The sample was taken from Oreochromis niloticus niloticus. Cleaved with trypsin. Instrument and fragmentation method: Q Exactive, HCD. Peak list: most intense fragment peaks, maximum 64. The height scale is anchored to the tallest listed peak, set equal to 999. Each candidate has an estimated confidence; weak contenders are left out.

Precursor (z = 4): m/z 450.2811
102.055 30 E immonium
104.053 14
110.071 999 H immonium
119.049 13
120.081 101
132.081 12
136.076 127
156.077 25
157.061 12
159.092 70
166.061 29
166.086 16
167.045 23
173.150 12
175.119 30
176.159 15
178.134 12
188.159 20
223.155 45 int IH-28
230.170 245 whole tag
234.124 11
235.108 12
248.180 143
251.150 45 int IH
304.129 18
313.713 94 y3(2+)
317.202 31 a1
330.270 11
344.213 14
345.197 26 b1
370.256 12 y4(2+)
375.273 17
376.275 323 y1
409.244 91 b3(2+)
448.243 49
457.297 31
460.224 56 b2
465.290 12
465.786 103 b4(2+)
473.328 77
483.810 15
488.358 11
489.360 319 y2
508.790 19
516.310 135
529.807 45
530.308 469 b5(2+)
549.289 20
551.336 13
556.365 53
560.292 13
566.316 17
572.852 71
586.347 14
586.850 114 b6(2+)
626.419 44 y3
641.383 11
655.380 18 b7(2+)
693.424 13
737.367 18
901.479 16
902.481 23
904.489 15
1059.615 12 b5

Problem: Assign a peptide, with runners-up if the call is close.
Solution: [+229.1629]-DDK[+229.1629]LEIHLK[+229.1629] (prob. 99%)

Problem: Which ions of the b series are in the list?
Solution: b1, b2, b3, b4, b5, b6 and b7.

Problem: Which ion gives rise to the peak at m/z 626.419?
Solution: Identity of m/z 626.419: y3 - the last 3 residues (HLK), charge 1+.

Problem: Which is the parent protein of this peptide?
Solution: Apoptosis-inducing factor 1, mitochondrial (AIFM1, I3K501), residues 416 to 424.